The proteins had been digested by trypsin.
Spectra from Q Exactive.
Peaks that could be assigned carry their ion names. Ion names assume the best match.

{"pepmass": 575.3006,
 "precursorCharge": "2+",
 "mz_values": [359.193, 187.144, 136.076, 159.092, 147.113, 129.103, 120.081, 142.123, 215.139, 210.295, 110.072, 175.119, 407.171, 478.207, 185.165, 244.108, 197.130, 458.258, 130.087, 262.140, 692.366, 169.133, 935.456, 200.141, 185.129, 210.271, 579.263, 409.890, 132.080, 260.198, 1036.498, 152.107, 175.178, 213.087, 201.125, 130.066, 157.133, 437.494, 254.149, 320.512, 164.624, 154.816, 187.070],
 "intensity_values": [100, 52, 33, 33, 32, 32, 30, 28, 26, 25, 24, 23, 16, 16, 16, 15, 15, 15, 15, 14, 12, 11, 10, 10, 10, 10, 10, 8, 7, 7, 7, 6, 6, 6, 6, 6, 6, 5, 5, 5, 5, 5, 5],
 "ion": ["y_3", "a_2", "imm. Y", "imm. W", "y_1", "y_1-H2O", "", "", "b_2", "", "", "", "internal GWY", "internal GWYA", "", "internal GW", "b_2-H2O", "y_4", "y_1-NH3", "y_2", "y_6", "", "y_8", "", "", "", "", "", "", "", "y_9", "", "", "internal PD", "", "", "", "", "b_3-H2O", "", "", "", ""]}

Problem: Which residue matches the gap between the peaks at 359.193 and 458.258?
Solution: The gap is 99.065, which matches valine (V), residue mass 99.068.

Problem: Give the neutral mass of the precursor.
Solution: 1148.587 Da, the result of (m/z minus 1.00728) times 2.

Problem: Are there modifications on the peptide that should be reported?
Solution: No modification to report.

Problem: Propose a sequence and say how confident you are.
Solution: {"ITGWYAVPDK": "firm"}